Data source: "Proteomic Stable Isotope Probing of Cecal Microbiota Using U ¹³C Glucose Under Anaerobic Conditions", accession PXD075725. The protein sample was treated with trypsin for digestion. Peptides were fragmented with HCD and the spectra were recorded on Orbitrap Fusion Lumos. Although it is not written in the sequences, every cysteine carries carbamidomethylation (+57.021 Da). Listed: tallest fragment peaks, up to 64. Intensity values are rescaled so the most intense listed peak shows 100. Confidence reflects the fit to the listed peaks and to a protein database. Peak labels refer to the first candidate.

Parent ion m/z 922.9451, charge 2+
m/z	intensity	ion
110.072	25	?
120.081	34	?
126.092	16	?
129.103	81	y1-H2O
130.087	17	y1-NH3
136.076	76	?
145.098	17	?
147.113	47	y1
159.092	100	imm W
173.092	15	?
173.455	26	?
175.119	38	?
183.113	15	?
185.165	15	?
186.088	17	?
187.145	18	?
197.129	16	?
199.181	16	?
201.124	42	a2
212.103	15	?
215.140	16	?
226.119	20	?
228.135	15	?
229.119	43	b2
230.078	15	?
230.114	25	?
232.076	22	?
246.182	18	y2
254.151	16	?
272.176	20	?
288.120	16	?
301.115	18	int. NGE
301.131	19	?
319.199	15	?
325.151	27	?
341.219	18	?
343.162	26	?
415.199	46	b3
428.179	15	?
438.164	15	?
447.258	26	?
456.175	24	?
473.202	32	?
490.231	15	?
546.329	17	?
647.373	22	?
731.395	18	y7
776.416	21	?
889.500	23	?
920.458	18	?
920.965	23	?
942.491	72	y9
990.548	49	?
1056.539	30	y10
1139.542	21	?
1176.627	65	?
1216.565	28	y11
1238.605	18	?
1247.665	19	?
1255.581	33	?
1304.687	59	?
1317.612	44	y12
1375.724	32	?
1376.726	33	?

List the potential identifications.
VEWLTCNPNGEAEVVK (prob. 99%)

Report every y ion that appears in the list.
y1, y2, y7, y9, y10, y11 and y12.

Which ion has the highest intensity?
m/z: 159.092 | Ion: imm W | Description: the immonium ion of tryptophan

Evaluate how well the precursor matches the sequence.
That is an error of -1.0 ppm, since the calculated m/z is 922.9460.